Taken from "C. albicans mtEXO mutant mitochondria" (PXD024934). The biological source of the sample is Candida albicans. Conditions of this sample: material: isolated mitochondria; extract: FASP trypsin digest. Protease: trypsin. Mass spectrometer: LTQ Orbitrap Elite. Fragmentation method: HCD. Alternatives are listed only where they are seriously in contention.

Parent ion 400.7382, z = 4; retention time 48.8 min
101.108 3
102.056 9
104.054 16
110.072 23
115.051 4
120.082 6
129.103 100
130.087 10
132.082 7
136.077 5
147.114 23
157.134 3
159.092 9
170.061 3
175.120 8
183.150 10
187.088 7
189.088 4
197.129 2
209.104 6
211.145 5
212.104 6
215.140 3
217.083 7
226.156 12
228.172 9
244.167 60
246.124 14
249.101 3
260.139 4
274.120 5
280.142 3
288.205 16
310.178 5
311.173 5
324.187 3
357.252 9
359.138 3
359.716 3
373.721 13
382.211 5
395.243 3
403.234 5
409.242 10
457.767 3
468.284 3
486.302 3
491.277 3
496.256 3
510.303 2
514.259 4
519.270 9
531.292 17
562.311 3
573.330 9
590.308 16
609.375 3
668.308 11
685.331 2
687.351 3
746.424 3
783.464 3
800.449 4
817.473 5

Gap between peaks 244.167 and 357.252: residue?
Peak-to-peak difference 113.085; matches leucine or isoleucine (L/I), residue mass 113.084.

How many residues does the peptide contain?
It contains 15 residues.

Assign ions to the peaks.
147.114 y1+ | 244.167 y2+ | 357.252 y3+ | 573.330 y5+ | 783.464 y7+ | 228.172 b2+ | 609.375 b6+ | 373.721 b7++ | 817.473 b8+ | 409.242 b8++ | 457.767 b9++ | 129.103 y1-H2O+ | 130.087 y1-NH3+ | 226.156 y2-H2O+ | 468.284 y4-H2O+ | 211.145 b2-NH3+ | 800.449 b8-NH3+ | 280.142 AHA internal | 311.173 PNV internal | 382.211 PNVA internal | 519.270 PNVAH internal | 590.308 PNVAHA internal | 101.108 Imm-K | 102.056 Imm-E | 110.072 Imm-H

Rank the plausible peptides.
VKPNVAHAPLSELPK (99%)

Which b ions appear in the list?
b2, b6, b7, b8 and b9.

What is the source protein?
Adh5p (ADH5, A0A1D8PS45), residues 304 to 318.